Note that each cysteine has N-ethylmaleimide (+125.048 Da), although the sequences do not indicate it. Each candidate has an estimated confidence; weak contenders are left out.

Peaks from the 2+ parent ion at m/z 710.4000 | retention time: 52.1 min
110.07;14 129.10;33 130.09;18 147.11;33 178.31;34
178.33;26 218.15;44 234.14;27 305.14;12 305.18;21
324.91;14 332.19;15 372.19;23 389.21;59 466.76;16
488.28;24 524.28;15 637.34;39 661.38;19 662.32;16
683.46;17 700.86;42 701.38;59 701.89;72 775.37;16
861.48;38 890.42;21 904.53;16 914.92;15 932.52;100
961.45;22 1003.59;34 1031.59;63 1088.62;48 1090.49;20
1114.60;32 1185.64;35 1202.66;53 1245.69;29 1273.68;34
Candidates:
1. RVEYLSLAVGNAK, probability 0.99
Elemental formula: C63H106N18O19
Calculated monoisotopic mass: 1418.7882 Da
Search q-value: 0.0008
Precursor neutral mass: 1418.785 Da
Order taken from the database: R1-L5, S6-L7
Annotation: 147.11: y1, 218.15: y2, 332.19: y3, 389.21: y4, 488.28: y5, 661.38: b5, 861.48: b7, 932.52: b8, 466.76: b8++, 1031.59: b9, 1088.62: b10, 1202.66: b11, 1273.68: b12, 637.34: b12++, 129.10: y1-H2O, 130.09: y1-NH3, 372.19: y4-NH3, 1245.69: y12-H2O, 1185.64: b11-NH3, 904.53: a8, 1003.59: a9, 701.89: parent-NH3++

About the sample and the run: Organisms in this study: Yarrowia lipolytica and Rhodotorula toruloides. Experimental condition: strain: IFO0880; material: cells; method: label-free data-dependent acquisition, Orbitrap Fusion Lumos. Digest: trypsin. Frag. method: HCD.